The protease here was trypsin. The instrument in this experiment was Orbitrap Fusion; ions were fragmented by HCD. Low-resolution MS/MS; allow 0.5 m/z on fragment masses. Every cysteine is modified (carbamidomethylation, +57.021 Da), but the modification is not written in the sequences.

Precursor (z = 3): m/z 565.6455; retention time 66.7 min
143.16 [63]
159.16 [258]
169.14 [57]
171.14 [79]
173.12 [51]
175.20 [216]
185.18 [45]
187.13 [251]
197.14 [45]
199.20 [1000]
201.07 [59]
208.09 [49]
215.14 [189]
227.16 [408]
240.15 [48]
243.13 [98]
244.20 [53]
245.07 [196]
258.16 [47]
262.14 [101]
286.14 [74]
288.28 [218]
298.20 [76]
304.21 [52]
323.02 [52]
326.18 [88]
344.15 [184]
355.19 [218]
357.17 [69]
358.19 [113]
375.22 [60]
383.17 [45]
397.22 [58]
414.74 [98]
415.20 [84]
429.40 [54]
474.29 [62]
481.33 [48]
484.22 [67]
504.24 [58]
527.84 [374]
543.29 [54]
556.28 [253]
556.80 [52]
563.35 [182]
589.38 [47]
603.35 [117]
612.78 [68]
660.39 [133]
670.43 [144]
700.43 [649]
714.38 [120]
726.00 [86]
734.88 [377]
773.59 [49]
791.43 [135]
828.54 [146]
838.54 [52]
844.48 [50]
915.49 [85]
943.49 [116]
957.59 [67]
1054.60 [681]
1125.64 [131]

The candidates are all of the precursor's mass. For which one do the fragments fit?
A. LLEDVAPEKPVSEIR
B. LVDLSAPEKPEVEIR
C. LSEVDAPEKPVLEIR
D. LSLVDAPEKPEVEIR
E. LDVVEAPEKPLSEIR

It is A, LLEDVAPEKPVSEIR. b and y ion matches: 17 for A, 6 for B, 6 for C, 7 for D and 7 for E.

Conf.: 0.98
Assigned peaks:
- 175.20: y(1)
- 199.20: a(2)
- 227.16: b(2)
- 288.28: y(2)
- 414.74: y(7)^2
- 504.24: y(4)
- 527.84: y(9)^2
- 563.35: y(10)^2
- 603.35: y(5)
- 612.78: y(11)^2
- 670.43: y(12)^2
- 700.43: y(6)
- 726.00: y(13)-H2O^2
- 734.88: y(13)^2
- 791.43: y(14)^2
- 828.54: y(7)
- 957.59: y(8)
- 1054.60: y(9)
- 1125.64: y(10)